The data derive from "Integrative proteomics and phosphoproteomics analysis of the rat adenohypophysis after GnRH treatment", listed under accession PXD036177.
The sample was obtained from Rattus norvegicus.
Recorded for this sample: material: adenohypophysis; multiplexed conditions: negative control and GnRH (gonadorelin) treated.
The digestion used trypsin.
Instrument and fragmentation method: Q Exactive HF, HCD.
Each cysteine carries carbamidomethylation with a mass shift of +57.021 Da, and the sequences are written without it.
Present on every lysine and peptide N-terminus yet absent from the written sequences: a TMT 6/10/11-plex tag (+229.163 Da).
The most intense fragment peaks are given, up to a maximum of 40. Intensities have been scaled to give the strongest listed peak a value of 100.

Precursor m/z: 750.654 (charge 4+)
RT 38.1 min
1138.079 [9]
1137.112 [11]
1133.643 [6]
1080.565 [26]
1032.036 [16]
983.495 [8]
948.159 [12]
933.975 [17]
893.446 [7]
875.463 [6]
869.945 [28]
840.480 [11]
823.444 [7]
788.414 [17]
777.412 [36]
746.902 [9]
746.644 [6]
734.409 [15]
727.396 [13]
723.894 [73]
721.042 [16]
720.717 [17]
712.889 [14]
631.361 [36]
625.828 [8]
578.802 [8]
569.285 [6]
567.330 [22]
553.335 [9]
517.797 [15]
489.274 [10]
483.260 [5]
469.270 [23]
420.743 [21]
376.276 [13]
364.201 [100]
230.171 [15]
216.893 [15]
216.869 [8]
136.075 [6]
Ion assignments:
| m/z | ion |
|---|---|
| 376.276 | y1 +K |
| 734.409 | y4 +PTC |
| 489.274 | y6++ +SR |
| 569.285 | y7++ +C |
| 625.828 | y8++ +L |
| 723.894 | y10++ +PV |
| 788.414 | y11++ +E |
| 869.945 | y12++ +Y |
| 933.975 | y13++ +Q |
| 1032.036 | y15++ +PV |
| 1080.565 | y16++ +P |
| 720.717 | y16+++ |
| 1137.112 | y17++ +L |
| 727.396 | b4 |
| 364.201 | b4++ |
| 840.480 | b5 +L |
| 420.743 | b5++ |
| 469.270 | b6++ +P |
| 517.797 | b7++ +P |
| 1133.643 | b8 +V |
| 567.330 | b8++ |
| 631.361 | b9++ +Q |
| 712.889 | b10++ +Y |
| 777.412 | b11++ +E |
| 823.444 | b5-NH3 |
| 136.075 | Imm-Y |
| 230.171 | cleaved tag |
Best hit: ERPDLPPVQYEPVLCSRPTCK
Probability correct: 0.99
Alternatives: -
PTMs: only the fixed ones
Theoretical neutral mass: 2998.5774 Da
Explained intensity: 83%
Cleavages seen: 13 of 20
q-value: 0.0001